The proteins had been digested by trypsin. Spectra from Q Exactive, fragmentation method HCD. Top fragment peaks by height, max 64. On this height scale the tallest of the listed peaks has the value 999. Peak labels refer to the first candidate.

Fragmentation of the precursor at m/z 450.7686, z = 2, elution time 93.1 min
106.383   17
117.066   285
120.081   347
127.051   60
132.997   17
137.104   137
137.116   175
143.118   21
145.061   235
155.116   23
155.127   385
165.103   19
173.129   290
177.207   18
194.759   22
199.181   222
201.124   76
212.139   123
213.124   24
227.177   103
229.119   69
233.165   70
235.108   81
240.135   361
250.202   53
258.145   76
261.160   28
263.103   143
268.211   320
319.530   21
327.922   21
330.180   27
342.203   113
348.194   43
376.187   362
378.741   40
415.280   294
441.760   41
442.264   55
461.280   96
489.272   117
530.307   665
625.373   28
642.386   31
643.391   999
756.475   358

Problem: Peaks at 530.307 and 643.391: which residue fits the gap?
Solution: Observed 113.084, residue mass 113.084, matched to leucine or isoleucine (L/I).

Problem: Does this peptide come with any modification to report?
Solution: Yes. Present: a heavy SILAC label on K8.

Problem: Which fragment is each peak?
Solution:
y1	155.127
y2	268.211
y3	415.280
y4	530.307
y5	643.391
y6	756.475
y6++	378.741
b2	145.061
b3	258.145
y1-H2O	137.116
y2-H2O	250.202
b2-H2O	127.051
b3-H2O	240.135
a2	117.066
prec-H2O++	441.760
internal SL-CO	173.129
internal LL-CO	199.181
internal SL	201.124
internal LL	227.177
internal LD	229.119
internal FL-CO	233.165
internal DF-CO	235.108
internal FL	261.160
internal DF	263.103
internal LLD	342.203
internal LDF	376.187
internal LLDF	489.272
F immonium	120.081

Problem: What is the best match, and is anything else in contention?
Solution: GSLLDFLK(+8.01) (99%)

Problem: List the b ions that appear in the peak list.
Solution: b2 and b3.

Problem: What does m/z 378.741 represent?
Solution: The peak at m/z 378.741 is y6++: the last 6 residues (LLDFLK), charge 2+.

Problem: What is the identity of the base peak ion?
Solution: What appears at m/z 643.391 is y5, namely the last 5 residues (LDFLK), charge 1+.

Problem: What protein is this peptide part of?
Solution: Tyrosine-protein kinase Yes (YES1, P07947), residues 354 to 361; number of other genes with the same peptide: 5.